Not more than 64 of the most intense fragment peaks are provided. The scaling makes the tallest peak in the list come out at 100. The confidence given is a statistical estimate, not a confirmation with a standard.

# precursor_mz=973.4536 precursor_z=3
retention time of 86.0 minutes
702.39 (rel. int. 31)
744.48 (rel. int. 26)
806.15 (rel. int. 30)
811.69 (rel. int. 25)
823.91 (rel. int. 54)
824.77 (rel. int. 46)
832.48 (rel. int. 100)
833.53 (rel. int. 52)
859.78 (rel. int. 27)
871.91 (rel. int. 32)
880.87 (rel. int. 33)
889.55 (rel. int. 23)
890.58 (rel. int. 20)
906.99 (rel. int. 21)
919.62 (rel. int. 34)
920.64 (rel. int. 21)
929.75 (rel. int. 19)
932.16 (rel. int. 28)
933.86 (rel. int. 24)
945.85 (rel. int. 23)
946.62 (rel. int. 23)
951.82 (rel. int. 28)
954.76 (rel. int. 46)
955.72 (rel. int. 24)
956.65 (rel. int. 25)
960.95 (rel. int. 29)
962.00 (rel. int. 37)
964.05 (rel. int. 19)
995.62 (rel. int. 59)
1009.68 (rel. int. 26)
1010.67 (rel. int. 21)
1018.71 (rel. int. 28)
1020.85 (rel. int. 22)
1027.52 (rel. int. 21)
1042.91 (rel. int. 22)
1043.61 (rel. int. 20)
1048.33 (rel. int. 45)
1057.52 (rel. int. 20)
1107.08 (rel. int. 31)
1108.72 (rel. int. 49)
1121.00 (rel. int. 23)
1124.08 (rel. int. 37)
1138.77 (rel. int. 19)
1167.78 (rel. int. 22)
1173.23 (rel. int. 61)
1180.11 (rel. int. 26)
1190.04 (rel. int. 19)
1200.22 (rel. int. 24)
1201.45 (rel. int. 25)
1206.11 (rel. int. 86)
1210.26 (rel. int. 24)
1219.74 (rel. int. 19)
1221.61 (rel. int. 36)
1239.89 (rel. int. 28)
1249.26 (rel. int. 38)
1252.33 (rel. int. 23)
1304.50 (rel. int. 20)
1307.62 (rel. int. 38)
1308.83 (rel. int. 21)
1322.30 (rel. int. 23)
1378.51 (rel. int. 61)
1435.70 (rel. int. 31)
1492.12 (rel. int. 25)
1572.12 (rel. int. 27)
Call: FLC(cam)PAIMSPSLFGLMQEYPDEQTSR picked at isotope +1 (85%)
Mods: carbamidomethylation on C3
Molecular formula: C129H197N31O40S3
Monoisotopic mass: 2916.3496 Da
Matched intensity: 16%
Source protein: Ras/Rap GTPase-activating protein SynGAP (Syngap1, F6SEU4)
Position in protein: 597-621
Identified fragments:
702.39 (rel. int. 31) = b6
744.48 (rel. int. 26) = unassigned
806.15 (rel. int. 30) = unassigned
811.69 (rel. int. 25) = unassigned
823.91 (rel. int. 54) = unassigned
824.77 (rel. int. 46) = unassigned
832.48 (rel. int. 100) = y7
833.53 (rel. int. 52) = unassigned
859.78 (rel. int. 27) = unassigned
871.91 (rel. int. 32) = unassigned
880.87 (rel. int. 33) = unassigned
889.55 (rel. int. 23) = unassigned
890.58 (rel. int. 20) = unassigned
906.99 (rel. int. 21) = unassigned
919.62 (rel. int. 34) = unassigned
920.64 (rel. int. 21) = unassigned
929.75 (rel. int. 19) = unassigned
932.16 (rel. int. 28) = unassigned
933.86 (rel. int. 24) = unassigned
945.85 (rel. int. 23) = unassigned
946.62 (rel. int. 23) = unassigned
951.82 (rel. int. 28) = unassigned
954.76 (rel. int. 46) = unassigned
955.72 (rel. int. 24) = unassigned
956.65 (rel. int. 25) = unassigned
960.95 (rel. int. 29) = unassigned
962.00 (rel. int. 37) = b17++
964.05 (rel. int. 19) = unassigned
995.62 (rel. int. 59) = y8
1009.68 (rel. int. 26) = unassigned
1010.67 (rel. int. 21) = unassigned
1018.71 (rel. int. 28) = unassigned
1020.85 (rel. int. 22) = unassigned
1027.52 (rel. int. 21) = unassigned
1042.91 (rel. int. 22) = unassigned
1043.61 (rel. int. 20) = unassigned
1048.33 (rel. int. 45) = unassigned
1057.52 (rel. int. 20) = unassigned
1107.08 (rel. int. 31) = unassigned
1108.72 (rel. int. 49) = y19++
1121.00 (rel. int. 23) = unassigned
1124.08 (rel. int. 37) = unassigned
1138.77 (rel. int. 19) = unassigned
1167.78 (rel. int. 22) = unassigned
1173.23 (rel. int. 61) = unassigned
1180.11 (rel. int. 26) = unassigned
1190.04 (rel. int. 19) = unassigned
1200.22 (rel. int. 24) = unassigned
1201.45 (rel. int. 25) = unassigned
1206.11 (rel. int. 86) = unassigned
1210.26 (rel. int. 24) = unassigned
1219.74 (rel. int. 19) = unassigned
1221.61 (rel. int. 36) = unassigned
1239.89 (rel. int. 28) = unassigned
1249.26 (rel. int. 38) = y22++
1252.33 (rel. int. 23) = unassigned
1304.50 (rel. int. 20) = unassigned
1307.62 (rel. int. 38) = unassigned
1308.83 (rel. int. 21) = unassigned
1322.30 (rel. int. 23) = unassigned
1378.51 (rel. int. 61) = unassigned
1435.70 (rel. int. 31) = unassigned
1492.12 (rel. int. 25) = unassigned
1572.12 (rel. int. 27) = unassigned

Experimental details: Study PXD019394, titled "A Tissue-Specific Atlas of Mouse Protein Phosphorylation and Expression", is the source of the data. Derived from Mus musculus. Enzyme used for proteolysis: trypsin. Instrument and fragmentation method: LTQ Orbitrap, CID. Low-resolution MS/MS; allow 0.5 m/z on fragment masses.